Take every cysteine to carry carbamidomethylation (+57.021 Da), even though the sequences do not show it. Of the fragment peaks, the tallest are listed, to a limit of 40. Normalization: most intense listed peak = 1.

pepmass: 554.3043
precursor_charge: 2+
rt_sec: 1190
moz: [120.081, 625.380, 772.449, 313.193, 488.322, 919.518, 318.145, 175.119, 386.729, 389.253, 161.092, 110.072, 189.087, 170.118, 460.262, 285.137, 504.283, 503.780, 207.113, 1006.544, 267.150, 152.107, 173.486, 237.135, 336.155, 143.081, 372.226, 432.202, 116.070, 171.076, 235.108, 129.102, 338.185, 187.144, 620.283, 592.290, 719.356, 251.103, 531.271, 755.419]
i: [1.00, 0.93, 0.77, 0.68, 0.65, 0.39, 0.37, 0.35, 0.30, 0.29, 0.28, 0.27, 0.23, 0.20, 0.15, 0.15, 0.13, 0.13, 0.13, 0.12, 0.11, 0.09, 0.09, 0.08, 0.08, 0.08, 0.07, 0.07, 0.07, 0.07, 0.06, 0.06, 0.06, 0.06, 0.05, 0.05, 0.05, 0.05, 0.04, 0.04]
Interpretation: TSFFHVK[hydroxyisobutyryl]R (0.90)
Chemical formula: C52H78N14O13
Theoretical neutral mass: 1106.5873 Da
Precursor mass error: +6.1 ppm
Matched intensity: 90%
Protein match: AP-2 complex subunit mu (Ap2m1, P84091)
Residues: 53-60
Fragment ions: 110.07 = immonium H | 120.08 = immonium F | 161.09 = a2 | 171.08 = b2-H2O | 175.12 = y1 | 189.09 = b2 | 207.11 = SF-CO internal | 235.11 = SF internal | 237.14 = HV internal | 285.14 = FH internal | 313.19 = y4 2+ | 318.15 = b3-H2O | 336.16 = b3 | 372.23 = y2-NH3 | 386.73 = y5 2+ | 389.25 = y2 | 432.20 = FFH internal | 460.26 = y6 2+ | 488.32 = y3 | 503.78 = y7 2+ | 504.28 = y7 2+ isotope | 531.27 = FFHV internal | 592.29 = a5 | 620.28 = b5 | 625.38 = y4 | 719.36 = b6 | 755.42 = y5-NH3 | 772.45 = y5 | 919.52 = y6 | 1006.54 = y7

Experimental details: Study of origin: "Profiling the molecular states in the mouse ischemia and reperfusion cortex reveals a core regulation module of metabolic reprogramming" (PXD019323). The sample was taken from Mus musculus. Proteolysis: trypsin. Fragment spectra were generated by HCD and measured on Q Exactive Plus.